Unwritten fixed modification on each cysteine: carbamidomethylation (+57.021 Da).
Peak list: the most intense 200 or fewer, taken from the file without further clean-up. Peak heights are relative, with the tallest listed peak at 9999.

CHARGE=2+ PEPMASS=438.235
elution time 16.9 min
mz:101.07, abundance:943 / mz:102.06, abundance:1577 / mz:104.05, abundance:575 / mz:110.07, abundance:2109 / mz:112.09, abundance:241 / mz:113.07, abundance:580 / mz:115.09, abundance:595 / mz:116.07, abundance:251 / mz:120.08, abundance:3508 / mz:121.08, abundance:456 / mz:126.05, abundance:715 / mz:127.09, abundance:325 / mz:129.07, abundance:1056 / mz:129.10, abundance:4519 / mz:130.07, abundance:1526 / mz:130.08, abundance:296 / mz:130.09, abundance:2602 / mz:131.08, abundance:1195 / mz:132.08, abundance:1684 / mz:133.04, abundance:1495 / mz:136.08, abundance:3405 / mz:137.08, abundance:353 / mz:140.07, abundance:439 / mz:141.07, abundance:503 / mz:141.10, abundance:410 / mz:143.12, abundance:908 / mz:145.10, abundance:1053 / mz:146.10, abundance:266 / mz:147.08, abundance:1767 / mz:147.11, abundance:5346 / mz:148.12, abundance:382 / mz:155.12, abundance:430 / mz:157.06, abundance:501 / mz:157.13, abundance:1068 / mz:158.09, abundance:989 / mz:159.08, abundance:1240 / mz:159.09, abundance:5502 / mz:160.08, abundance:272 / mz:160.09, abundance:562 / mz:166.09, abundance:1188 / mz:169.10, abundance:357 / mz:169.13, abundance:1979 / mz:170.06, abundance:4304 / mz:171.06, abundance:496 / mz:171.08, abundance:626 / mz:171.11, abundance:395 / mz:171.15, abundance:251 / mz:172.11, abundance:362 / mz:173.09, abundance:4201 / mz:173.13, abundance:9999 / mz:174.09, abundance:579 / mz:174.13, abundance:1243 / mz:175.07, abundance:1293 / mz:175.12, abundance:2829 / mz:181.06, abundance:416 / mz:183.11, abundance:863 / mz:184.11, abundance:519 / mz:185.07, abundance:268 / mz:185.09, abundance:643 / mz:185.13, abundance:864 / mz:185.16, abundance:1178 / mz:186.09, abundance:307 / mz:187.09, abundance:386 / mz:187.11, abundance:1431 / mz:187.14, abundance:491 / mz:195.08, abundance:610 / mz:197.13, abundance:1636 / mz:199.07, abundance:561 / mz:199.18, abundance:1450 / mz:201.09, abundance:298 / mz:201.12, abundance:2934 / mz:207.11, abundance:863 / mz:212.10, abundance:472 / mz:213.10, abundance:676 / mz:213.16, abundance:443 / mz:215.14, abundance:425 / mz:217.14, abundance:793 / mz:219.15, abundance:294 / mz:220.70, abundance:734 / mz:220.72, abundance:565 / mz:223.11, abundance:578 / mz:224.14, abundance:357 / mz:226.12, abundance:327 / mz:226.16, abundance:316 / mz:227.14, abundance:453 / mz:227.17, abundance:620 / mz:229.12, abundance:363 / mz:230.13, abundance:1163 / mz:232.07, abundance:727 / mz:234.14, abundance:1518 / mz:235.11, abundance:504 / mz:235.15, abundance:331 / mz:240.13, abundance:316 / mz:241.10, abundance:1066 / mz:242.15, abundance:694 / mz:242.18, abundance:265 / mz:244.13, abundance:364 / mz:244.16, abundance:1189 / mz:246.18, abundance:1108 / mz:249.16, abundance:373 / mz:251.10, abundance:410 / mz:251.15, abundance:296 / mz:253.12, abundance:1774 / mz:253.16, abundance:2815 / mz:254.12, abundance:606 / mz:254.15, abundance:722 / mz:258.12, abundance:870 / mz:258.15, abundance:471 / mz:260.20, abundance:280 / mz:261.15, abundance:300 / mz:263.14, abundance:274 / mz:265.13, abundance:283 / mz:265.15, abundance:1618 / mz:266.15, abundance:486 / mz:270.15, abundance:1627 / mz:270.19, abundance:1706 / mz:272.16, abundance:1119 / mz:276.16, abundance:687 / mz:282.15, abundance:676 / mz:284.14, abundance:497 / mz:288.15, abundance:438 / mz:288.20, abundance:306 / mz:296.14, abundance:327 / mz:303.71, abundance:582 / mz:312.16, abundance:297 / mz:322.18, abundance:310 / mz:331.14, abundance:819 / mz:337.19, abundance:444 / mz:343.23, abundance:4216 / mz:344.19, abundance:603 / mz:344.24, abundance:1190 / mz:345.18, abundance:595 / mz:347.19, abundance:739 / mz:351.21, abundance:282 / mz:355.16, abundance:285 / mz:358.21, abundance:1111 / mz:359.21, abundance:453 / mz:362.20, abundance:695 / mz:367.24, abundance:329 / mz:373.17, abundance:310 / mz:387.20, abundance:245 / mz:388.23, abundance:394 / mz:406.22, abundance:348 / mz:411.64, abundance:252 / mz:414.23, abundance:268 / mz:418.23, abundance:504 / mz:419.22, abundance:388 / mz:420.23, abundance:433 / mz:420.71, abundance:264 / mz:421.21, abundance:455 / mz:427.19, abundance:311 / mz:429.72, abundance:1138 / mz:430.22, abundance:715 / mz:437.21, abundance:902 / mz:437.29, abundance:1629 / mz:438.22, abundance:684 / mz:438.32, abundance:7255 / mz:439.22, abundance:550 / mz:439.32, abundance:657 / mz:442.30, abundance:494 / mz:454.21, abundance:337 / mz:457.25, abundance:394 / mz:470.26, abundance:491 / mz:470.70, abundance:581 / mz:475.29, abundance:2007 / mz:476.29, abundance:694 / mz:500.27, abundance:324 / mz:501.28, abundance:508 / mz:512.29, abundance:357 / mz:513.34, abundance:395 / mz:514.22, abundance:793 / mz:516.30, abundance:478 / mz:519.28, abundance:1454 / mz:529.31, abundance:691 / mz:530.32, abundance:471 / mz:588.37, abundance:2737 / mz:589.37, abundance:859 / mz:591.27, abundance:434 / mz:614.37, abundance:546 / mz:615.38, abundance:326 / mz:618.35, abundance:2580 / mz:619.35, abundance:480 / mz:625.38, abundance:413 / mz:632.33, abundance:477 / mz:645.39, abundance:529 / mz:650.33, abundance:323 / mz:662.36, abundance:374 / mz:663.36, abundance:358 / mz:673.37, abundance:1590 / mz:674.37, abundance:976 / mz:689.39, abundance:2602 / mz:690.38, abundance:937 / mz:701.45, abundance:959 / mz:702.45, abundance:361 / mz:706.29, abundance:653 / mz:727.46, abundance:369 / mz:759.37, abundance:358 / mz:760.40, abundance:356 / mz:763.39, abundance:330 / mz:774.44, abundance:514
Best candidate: WAVTAAEK [99%]
Formula: C40H62N10O12 | Monoisotopic mass: 874.4549 Da | Bond coverage: 7 of 7 | Precursor neutral mass: 874.455 Da
Labelled peaks:
159.09: imm. W
147.11: y1
129.10: y1-H2O
130.09: y1-NH3
689.39: y7
618.35: y6
102.06: imm. E
519.28: y5
230.13: a2
429.72: parent-NH3++
690.38: y7 isotope
258.12: b2
347.19: y3
430.22: parent-NH3++ isotope
276.16: y2
160.09: imm. W isotope
418.23: y4
619.35: y6 isotope
258.15: y2-H2O
148.12: y1 isotope

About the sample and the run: The analysed material came from Arabidopsis thaliana. The digestion used trypsin. The peptide ions were fragmented by HCD; the mass spectrometer was LTQ.